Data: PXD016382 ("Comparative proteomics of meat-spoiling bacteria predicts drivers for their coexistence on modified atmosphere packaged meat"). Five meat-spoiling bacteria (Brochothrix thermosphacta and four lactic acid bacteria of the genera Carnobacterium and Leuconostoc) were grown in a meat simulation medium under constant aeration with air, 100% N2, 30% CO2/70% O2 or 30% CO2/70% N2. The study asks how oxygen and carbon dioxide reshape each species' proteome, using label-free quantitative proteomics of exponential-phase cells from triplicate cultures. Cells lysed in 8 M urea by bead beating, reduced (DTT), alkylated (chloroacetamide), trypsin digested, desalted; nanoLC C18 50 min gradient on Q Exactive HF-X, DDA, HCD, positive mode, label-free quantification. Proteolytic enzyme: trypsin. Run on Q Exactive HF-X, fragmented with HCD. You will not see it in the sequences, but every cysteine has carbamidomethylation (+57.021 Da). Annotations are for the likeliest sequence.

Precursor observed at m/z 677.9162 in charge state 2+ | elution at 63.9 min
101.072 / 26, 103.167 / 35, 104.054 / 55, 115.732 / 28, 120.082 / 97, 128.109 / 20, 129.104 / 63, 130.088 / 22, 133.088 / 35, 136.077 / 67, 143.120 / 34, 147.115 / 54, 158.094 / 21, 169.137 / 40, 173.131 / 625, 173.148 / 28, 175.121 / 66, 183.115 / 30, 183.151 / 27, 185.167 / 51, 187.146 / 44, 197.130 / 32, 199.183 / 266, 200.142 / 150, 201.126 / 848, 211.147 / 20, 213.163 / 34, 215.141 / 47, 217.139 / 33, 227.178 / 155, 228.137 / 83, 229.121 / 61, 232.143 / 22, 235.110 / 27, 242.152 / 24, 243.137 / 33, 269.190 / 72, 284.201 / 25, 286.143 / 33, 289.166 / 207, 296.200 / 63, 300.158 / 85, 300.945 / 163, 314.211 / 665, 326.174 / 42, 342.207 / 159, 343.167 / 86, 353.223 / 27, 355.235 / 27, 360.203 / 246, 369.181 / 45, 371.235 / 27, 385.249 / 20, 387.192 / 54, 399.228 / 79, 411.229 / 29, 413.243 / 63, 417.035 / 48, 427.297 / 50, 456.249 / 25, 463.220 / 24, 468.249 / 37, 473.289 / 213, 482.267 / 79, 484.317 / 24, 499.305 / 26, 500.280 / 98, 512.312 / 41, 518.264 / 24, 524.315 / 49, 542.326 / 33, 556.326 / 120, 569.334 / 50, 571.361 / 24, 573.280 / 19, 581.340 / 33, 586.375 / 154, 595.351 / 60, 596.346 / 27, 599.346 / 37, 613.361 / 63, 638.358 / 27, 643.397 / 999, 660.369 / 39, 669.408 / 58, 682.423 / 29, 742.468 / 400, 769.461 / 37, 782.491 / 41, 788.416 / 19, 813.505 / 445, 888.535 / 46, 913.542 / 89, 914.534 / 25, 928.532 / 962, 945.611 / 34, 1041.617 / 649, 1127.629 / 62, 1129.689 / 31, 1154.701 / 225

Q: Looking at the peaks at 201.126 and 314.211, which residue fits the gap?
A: The difference is 113.085, which corresponds to leucine or isoleucine (L/I), residue mass 113.084.

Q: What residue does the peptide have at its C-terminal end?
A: That is arginine (R).

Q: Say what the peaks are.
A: 175.121 y1 +R; 232.143 y2 +G; 289.166 y3 +G; 360.203 y4 +A; 473.289 y5 +L; 586.375 y6 +L; 643.397 y7 +G; 742.468 y8 +V; 813.505 y9 +A; 928.532 y10 +D; 1041.617 y11 +I; 1154.701 y12 +I; 201.126 b2 +SI; 314.211 b3 +I; 427.297 b4 +I; 542.326 b5 +D; 613.361 b6 +A; 769.461 b8 +VG; 158.094 y1-17; 512.312 y11-18(2+); 183.115 b2-18; 296.200 b3-18; 524.315 b5-18; 595.351 b6-18; 173.131 a2; 669.408 parent-17(2+); 199.183 II-28 internal; 227.178 II internal; 228.137 AVG internal; 229.121 ID internal; 242.152 LAG internal; 284.201 GLL internal; 286.143 DAV internal; 300.158 IDA internal; 342.207 IID internal; 343.167 DAVG internal; 399.228 IDAV internal; 413.243 IIDA internal

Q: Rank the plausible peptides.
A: SIIIDAVGLLAGGR
Estimated probability: 0.99

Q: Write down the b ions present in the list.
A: b2, b3, b4, b5, b6 and b8.

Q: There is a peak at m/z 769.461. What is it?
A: You are looking at b8 at m/z 769.461, which corresponds to the first 8 residues (SIIIDAVG), charge 1+.

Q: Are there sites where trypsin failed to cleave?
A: None present.

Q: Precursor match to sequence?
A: Against the calculated m/z of 677.9063, the error is +14.6 ppm.